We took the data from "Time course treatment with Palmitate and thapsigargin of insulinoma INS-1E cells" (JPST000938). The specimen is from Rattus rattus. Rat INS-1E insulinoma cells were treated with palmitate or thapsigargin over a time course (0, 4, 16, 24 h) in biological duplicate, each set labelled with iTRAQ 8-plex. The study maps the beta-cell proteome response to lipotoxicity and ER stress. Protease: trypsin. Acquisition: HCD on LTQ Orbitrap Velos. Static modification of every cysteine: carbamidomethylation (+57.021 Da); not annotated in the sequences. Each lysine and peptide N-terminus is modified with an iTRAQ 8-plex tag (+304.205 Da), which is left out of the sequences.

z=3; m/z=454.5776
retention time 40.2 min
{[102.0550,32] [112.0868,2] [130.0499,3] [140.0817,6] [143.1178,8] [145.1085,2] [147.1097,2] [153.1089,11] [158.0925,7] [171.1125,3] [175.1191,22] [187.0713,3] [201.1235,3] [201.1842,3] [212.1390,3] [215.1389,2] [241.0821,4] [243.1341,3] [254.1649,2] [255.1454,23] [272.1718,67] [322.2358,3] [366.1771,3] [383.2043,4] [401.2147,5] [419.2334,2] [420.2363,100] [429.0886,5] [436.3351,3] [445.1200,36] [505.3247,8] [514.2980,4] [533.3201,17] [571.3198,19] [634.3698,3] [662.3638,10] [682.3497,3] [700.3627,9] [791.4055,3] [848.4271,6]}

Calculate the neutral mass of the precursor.
1360.711 Da, found by subtracting 1.00728 from the m/z and multiplying the difference by 3.

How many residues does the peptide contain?
It has 9 residues.

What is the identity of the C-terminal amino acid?
Arginine, symbol R.

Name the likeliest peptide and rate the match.
DLEEGLEPR
Conf.: very strong, 99%

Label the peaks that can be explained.
175.1191 y1, 272.1718 y2, 401.2147 y3, 514.2980 y4, 571.3198 y5, 700.3627 y6, 420.2363 b1, 533.3201 b2, 662.3638 b3, 791.4055 b4, 848.4271 b5, 158.0925 y1-17, 254.1649 y2-18, 255.1454 y2-17, 383.2043 y3-18, 682.3497 y6-18, 505.3247 a2, 634.3698 a3, 143.1178 int(GL-28), 171.1125 int(GL), 187.0713 int(EG), 215.1389 int(LE-28), 243.1341 int(LE), 102.0550 E immonium, 112.0868 R-17 immonium

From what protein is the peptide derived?
Peroxisomal ATPase PEX6 (Pex6, P54777, Rattus norvegicus), residues 930 to 938.

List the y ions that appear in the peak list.
y1, y2, y3, y4, y5 and y6.

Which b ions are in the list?
b1, b2, b3, b4 and b5.